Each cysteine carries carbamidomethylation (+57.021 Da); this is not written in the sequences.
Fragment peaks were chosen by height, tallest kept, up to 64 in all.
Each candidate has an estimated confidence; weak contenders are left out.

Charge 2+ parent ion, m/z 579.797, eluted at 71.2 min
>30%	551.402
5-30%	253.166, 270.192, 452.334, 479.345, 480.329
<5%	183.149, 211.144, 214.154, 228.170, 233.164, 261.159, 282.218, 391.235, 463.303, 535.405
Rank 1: IFYALEAM[Oxidation]GK
How sure: low, 60%
Precursor neutral mass: 1157.579 Da
Peak assignments: 233.16 a2; 261.16 b2

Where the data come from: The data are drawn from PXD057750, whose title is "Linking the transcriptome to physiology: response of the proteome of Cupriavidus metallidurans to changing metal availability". Taxon: Cupriavidus metallidurans CH34. Sample conditions: medium: Tris-buffered mineral salt medium with sodium gluconate. Proteins were cut into peptides with trypsin. Instrument: Orbitrap Exploris 480, HCD.